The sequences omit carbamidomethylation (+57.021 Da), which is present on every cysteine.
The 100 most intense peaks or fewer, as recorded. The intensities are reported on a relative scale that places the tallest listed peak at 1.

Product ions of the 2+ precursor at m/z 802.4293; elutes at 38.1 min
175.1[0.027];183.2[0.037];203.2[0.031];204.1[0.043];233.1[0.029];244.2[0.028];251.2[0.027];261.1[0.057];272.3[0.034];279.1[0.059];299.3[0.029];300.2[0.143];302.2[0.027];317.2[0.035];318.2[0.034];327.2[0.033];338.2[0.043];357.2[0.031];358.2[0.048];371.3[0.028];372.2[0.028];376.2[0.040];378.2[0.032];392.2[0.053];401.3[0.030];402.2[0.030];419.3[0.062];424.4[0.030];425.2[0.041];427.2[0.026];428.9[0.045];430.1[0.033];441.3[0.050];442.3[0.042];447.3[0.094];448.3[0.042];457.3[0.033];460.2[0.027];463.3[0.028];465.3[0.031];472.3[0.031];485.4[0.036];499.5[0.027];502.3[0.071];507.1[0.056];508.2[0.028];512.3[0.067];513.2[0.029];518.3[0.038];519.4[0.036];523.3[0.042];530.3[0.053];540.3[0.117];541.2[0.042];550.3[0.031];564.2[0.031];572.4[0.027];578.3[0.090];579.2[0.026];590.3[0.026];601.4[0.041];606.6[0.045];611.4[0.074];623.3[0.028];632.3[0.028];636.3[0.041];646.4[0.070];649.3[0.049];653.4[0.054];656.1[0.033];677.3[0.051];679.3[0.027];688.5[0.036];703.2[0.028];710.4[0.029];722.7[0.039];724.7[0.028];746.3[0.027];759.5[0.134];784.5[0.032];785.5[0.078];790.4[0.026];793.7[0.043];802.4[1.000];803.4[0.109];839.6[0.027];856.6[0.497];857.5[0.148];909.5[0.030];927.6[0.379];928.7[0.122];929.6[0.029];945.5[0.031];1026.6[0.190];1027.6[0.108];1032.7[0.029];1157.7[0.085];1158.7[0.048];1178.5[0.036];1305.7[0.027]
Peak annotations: 204.1 y2 +GK, 317.2 y3 +I, 530.3 y5 +NV, 601.4 y6 +A, 688.5 y7 +S, 759.5 y8 +A, 856.6 y9 +P, 428.9 y9^2+, 927.6 y10 +A, 1026.6 y11 +V, 1157.7 y12 +M, 300.2 b3 +ADL, 447.3 b4 +F, 578.3 b5 +M, 677.3 b6 +V, 299.3 y3-H2O, 839.6 y9-NH3, 909.5 y10-H2O, 272.3 a3, 419.3 a4, 550.3 a5, 649.3 a6, 793.7 precursor-H2O^2+, 579.2 b5 M+1, 857.5 y9 M+1, 928.7 y10 M+1, 1027.6 y11 M+1, 1158.7 y12 M+1
First choice: ADLFMVAPASANVIGK (0.99)
Modifications: none
Calculated mass: 1602.8440 Da
Matched intensity: 41%
Stretches of unproven order: A1-L3, N12-V13, G15-K16

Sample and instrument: Sample conditions: organism: enrichment culture (Acetobacterium wieringae and Comamonas sp.); material: cells; medium: H2/bicarbonate minimal medium; treatment: isoprene; time: 10 days. Enzyme: trypsin. Data were collected with HCD fragmentation on Orbitrap Fusion Lumos. Fragments were measured at unit resolution, so match them within 0.5 m/z.